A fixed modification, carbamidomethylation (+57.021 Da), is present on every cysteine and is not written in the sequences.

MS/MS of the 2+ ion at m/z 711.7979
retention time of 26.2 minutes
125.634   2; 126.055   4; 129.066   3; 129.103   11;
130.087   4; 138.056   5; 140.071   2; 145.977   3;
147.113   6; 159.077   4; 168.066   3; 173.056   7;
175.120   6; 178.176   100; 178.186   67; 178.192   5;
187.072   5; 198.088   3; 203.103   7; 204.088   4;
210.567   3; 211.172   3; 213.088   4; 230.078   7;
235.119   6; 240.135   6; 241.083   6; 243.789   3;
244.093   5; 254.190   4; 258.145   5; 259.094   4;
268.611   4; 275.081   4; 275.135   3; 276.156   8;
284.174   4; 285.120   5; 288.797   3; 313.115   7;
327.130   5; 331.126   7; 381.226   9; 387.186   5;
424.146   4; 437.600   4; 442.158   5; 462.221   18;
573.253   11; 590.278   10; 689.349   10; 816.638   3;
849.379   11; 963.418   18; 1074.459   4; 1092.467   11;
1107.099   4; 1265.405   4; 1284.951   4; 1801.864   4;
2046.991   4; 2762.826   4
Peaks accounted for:
y1-H2O	129.103
y1-NH3	130.087
y1	147.113
b2	173.056
b3	230.078
y2-H2O	258.145
y2	276.156
b4-H2O	313.115
b4	331.126
y3-H2O	387.186
b5-H2O	442.158
y4	462.221
y5-NH3	573.253
y5	590.278
y6	689.349
y7	849.379
y8	963.418
y9-H2O	1074.459
y9	1092.467
Potential peptides: {"DGGTENCVQGEEK": 0.99}
Mods: only the fixed ones | Calculated monoisotopic mass: 1421.5729 Da | Precursor error: +5.9 ppm | Backbone bonds with an ion: 10 of 12 | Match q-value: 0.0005 | Residues whose order the peaks leave open: D1-G2, G10-E11

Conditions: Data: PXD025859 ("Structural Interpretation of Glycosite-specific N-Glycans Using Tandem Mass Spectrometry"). Sample conditions: organism: Mus musculus; material: brain; treatment: fucosidase. Enzyme used for proteolysis: trypsin. The mass spectrometer used was Orbitrap Fusion Lumos, with HCD as the fragmentation method.